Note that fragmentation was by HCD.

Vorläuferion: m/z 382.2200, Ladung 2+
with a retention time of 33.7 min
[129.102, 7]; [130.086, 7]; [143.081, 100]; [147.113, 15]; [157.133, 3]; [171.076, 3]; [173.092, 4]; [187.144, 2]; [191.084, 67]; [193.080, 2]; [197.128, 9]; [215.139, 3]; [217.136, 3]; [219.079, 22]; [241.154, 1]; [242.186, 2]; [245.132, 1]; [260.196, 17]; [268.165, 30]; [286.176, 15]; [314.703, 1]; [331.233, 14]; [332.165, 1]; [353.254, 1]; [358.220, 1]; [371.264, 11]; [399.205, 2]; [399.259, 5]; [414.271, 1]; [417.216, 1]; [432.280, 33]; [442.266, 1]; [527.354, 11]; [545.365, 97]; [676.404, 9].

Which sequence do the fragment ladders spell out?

Precursor record: m/z 382.2200 | charge 2+ | neutral mass 762.425 Da.

y series, read from the C-terminus, beginning at water plus a proton (19.018):
y1 147.113: +128.095 = K
y2 260.196: +113.083 = L/I
y3 331.233: +71.037 = A
y4 432.280: +101.047 = T
y5 545.365: +113.085 = L/I
y6 676.404: +131.039 = M
Final y -> MH+: 87.03 = S

We read the b series from the N-terminus, starting from a proton (1.007):
b2 219.079: +218.072 = tentatively A + M(+15.99), or M + S, order unknown
b3 332.165: +113.086 = L/I

SMLTAIK, calculated mass 762.431 Da, is the peptide that was matched. The steps do not tell L from I, so the letters chosen there are not shown by the ladders.

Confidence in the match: high
Matched peaks:
129.102: y1-H2O+
130.086: y1-NH3+
147.113: y1+
173.092: internal TA
187.144: internal LT-CO
191.084: a2+
197.128: internal LT-H2O
215.139: internal LT
217.136: internal ML-CO
219.079: b2+
242.186: y2-H2O+
245.132: internal ML
260.196: y2+
268.165: internal LTA-H2O
286.176: internal LTA
331.233: y3+
332.165: b3+
399.259: internal LTAI
414.271: y4-H2O+
417.216: internal MLTA
432.280: y4+
527.354: y5-H2O+
545.365: y5+
676.404: y6+